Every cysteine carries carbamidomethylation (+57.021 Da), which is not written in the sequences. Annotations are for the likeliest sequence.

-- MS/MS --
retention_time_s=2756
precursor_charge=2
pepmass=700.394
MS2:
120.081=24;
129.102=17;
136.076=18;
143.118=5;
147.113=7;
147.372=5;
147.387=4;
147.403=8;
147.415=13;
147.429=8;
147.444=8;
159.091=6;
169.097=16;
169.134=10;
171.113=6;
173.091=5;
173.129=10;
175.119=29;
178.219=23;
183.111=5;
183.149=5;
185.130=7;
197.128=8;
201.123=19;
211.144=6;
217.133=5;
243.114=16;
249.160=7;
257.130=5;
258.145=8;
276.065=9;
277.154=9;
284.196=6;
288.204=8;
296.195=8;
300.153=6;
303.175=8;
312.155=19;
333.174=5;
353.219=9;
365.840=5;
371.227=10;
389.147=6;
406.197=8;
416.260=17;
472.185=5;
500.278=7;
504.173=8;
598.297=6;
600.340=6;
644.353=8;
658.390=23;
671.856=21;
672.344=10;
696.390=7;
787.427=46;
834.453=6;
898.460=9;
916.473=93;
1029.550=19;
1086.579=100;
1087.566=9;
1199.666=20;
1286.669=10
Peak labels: internal LG-CO (143.118); internal LG (171.113); a2 (173.129); y1 (175.119); b2-H2O (183.111); b2 (201.123); internal SLG (258.145); internal LGL (284.196); b3-H2O (296.195); internal GLE (300.153); y2 (303.175); b4-H2O (353.219); b4 (371.227); y3 (416.260); y10²⁺ (600.340); y5 (658.390); y6 (787.427); y7-H2O (898.460); y7 (916.473); y8 (1029.550); y9 (1086.579); y9 M+1 (1087.566); y10 (1199.666); y11 (1286.669)
Peptide candidates: {"LSLGLEEELLQR": "confident, 99%"}
Monoisotopic mass: 1398.7718 Da; Share of listed intensity explained: 56%; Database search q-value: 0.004; Cleavage: one end was not made by the enzyme

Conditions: Conditions of this sample: run type: standard; material: synthetic tryptic peptide pool. Acquisition: HCD on Orbitrap Fusion ETD. Source: synthetic peptides.